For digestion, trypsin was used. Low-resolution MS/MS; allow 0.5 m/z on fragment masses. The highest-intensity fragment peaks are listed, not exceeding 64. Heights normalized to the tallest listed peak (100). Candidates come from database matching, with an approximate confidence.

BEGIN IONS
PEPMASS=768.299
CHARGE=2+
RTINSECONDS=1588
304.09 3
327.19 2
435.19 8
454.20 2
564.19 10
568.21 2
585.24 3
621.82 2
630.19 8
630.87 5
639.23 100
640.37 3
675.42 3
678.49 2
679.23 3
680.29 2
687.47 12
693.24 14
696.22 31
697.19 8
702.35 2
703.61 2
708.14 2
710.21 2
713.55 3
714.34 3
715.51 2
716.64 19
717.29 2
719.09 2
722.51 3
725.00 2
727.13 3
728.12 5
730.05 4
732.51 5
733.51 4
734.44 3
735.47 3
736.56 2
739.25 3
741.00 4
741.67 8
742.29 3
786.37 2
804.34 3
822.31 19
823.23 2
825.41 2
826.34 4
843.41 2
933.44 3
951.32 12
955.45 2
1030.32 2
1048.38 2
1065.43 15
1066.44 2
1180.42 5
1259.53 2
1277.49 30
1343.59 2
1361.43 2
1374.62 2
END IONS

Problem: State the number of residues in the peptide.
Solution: Number of residues: 13.

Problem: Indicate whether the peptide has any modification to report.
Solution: No, there is none to report.

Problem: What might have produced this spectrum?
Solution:
- GSNPDNEEEEMER: 99%

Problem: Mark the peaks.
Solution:
mz,ion
639.23,y10 2+
696.22,y11 2+ or b7-H2O
1277.49,y10
822.31,y6
1065.43,y8
693.24,y5
687.47,y11-H2O 2+
951.32,y7
564.19,y4
435.19,y3
630.19,y10-H2O 2+
1180.42,y9
826.34,b8-NH3
304.09,y2
804.34,y6-H2O
933.44,y7-H2O
585.24,b6
1361.43,b12
1259.53,y10-H2O
825.41,b8-H2O
568.21,b6-NH3
823.23,y6 isotope
1066.44,y8 isotope

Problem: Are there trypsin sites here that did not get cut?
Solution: Zero.

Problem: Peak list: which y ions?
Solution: y2, y3, y4, y5, y6, y7, y8, y9 and y10.

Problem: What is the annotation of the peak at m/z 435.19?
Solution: Assignment for m/z 435.19: y3, i.e. the last 3 residues (MER), charge 1+.